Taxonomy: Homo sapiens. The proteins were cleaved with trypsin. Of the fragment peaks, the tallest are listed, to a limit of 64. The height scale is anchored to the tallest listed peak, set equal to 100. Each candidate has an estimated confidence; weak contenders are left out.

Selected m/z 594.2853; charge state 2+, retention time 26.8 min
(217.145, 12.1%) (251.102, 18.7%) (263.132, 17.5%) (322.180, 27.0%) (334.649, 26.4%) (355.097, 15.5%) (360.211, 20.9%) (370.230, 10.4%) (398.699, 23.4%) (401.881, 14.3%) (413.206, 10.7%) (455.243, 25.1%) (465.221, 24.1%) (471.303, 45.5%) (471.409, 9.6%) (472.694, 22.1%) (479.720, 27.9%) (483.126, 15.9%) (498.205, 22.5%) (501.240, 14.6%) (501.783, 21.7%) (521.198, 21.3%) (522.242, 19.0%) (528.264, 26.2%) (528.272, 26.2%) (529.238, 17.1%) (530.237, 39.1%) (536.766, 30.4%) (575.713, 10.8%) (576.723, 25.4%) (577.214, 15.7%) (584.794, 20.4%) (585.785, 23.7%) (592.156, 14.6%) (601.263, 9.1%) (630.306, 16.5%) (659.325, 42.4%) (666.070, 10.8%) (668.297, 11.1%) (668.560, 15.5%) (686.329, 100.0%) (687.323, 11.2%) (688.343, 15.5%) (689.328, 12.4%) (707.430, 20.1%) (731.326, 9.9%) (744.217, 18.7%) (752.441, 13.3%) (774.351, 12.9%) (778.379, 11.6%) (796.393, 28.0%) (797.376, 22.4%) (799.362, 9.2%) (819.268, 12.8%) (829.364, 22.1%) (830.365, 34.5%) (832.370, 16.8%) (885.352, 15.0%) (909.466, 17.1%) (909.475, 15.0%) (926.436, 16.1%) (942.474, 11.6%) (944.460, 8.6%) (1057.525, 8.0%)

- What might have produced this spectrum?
  DYLHY(ph)IRK
Confidence: 0.99
Also possible: none close

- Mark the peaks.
  659.325 → y4
536.766 → y7²⁺
796.393 → y5
528.264 → y7-NH3²⁺
455.243 → y6²⁺
398.699 → y5²⁺
251.102 → a2
529.238 → b4
885.352 → b6
909.475 → y6

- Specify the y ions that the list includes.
  y4, y5, y6 and y7.

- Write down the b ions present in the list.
  b4 and b6.

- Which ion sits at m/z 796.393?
  The ion y5 gives the peak at m/z 796.393; it corresponds to the last 5 residues (HYIRK), charge 1+.